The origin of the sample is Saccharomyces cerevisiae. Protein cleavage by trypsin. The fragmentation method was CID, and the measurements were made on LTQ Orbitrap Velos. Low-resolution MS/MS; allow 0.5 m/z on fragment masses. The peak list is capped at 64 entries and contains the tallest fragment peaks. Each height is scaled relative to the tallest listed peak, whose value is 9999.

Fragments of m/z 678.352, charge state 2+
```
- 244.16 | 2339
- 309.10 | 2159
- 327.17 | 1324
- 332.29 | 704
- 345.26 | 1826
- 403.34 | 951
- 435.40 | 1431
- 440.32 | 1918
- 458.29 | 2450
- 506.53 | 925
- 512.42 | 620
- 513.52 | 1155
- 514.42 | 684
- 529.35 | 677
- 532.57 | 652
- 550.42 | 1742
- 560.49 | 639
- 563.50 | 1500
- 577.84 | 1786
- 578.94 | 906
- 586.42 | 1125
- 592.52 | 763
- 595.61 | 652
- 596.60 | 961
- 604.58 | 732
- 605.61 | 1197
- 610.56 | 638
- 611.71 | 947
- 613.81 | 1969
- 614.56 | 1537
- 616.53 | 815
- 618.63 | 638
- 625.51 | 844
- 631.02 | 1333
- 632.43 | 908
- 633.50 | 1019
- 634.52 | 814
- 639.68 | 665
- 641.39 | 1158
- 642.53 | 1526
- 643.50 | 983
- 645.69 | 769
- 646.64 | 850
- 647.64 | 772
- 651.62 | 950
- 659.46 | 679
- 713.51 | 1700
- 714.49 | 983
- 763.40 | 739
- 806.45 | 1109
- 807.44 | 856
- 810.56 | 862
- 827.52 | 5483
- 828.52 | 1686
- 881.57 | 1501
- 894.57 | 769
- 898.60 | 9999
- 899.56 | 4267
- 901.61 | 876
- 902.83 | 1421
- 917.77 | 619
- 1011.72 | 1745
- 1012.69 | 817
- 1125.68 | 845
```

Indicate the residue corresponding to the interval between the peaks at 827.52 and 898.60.
Observed 71.08, residue mass 71.04, matched to alanine (A).

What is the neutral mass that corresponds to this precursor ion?
1354.689 Da, which is the difference m/z − 1.00728 multiplied by 2.

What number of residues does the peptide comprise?
Number of residues: 12.

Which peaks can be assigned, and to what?
y3 +GKK = 332.29, y4 +A = 403.34, y5 +F = 550.42, y6 +Y = 713.51, y7 +N = 827.52, y8 +A = 898.60, y9 +L = 1011.72, y9++ = 506.53, y10 +N = 1125.68, y10++ = 563.50, b3 +(ac)-STN = 345.26, b4 +L = 458.29, b5 +A = 529.35, b7 +NY = 806.45, y5-H2O = 532.57, y7-NH3 = 810.56, y8-NH3 = 881.57, b3-H2O = 327.17, b4-H2O = 440.32, b5-NH3 = 512.42, y6 13C = 714.49, y7 13C = 828.52, y8 13C = 899.56, y9 13C = 1012.69

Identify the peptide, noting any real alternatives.
(ac)-STNLANYFAGKK 99%

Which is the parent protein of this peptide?
Resistance to glucose repression protein 1 (REG1, Q00816), residues 2 to 13.

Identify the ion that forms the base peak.
The signal at m/z 898.60 corresponds to y8, namely the last 8 residues (ANYFAGKK), charge 1+.

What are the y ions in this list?
y3, y4, y5, y6, y7, y8, y9 and y10.

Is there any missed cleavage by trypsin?
1 left uncut: after K11.